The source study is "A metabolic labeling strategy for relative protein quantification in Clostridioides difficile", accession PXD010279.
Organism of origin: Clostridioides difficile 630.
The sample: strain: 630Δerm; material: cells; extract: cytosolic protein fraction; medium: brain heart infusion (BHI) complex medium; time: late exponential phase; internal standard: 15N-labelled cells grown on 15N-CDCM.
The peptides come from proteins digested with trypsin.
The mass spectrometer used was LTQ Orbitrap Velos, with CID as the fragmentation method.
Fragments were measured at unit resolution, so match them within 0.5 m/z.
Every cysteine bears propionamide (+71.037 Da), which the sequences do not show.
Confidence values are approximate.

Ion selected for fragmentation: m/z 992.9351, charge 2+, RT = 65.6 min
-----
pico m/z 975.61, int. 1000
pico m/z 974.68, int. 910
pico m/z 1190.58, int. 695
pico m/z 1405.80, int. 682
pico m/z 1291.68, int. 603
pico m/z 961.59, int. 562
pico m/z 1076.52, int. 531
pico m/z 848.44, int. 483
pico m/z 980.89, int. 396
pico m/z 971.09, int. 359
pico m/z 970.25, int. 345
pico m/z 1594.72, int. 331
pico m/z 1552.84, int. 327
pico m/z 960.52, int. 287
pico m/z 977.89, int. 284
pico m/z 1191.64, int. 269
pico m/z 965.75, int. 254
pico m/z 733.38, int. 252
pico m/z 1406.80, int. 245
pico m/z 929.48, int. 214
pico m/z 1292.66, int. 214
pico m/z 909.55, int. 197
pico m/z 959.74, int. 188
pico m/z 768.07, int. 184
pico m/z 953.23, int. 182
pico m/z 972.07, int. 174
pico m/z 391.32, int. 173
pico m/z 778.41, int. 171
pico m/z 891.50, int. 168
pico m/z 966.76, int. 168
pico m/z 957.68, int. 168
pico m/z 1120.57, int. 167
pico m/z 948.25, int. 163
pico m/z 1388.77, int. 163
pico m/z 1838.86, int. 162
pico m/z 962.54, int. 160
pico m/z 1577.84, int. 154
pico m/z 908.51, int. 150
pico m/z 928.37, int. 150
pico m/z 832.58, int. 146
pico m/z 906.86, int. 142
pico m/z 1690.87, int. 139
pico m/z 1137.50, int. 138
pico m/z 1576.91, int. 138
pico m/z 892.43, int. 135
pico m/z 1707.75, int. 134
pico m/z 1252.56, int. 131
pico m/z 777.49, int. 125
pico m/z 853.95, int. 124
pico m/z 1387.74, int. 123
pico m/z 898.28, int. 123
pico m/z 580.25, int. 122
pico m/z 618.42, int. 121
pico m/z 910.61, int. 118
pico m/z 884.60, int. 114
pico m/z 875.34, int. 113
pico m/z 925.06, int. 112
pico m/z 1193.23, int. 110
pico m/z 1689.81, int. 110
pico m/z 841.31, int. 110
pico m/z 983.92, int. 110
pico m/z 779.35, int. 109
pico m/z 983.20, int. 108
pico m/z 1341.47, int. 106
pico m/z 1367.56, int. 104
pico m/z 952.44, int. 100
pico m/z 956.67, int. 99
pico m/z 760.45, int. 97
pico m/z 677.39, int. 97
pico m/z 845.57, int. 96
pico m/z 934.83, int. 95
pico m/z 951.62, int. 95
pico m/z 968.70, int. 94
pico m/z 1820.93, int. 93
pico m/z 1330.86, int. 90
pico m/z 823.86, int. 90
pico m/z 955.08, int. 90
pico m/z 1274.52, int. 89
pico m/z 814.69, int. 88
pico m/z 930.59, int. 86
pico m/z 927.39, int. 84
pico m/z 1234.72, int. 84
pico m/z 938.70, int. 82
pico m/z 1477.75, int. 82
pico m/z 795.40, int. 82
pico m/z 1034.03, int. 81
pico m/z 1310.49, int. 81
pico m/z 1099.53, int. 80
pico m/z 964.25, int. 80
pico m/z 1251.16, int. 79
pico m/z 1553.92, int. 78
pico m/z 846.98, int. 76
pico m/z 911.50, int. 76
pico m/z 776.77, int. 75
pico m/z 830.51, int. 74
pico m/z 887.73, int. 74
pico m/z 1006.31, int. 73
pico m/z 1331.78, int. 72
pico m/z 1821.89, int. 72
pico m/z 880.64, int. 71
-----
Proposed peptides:
1. GDMEFNTNDLDDQVLMK: 0.99
Elemental formula: C82H129N21O32S2; Theoretical neutral mass: 1983.8554 Da; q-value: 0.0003; Protein: Glutamate--tRNA ligase (gltX, Q18CD6); Position in protein: 179-195; Taxon: Clostridioides difficile; Order not fixed by the main ion series: G1-E4, Q13-V14
Assigned peaks: 391.32 y3; 580.25 b5; 618.42 y5; 677.39 b6-NH3; 733.38 y6; 776.77 y13++; 778.41 b7-NH3; 779.35 b7-NH3 isotope; 795.40 b7; 830.51 y7-H2O; 848.44 y7; 891.50 b8-H2O; 909.55 b8; 910.61 b8 isotope; 961.59 y8; 962.54 y8 isotope; 983.92 parent-H2O++; 1006.31 b9-H2O; 1076.52 y9; 1120.57 b10-NH3; 1137.50 b10; 1190.58 y10; 1191.64 y10 isotope; 1252.56 b11; 1291.68 y11; 1292.66 y11 isotope; 1367.56 b12; 1387.74 y12-H2O; 1405.80 y12; 1406.80 y12 isotope; 1477.75 b13-H2O; 1552.84 y13; 1553.92 y13 isotope; 1594.72 b14; 1689.81 b15-H2O; 1707.75 b15; 1820.93 b16-H2O; 1838.86 b16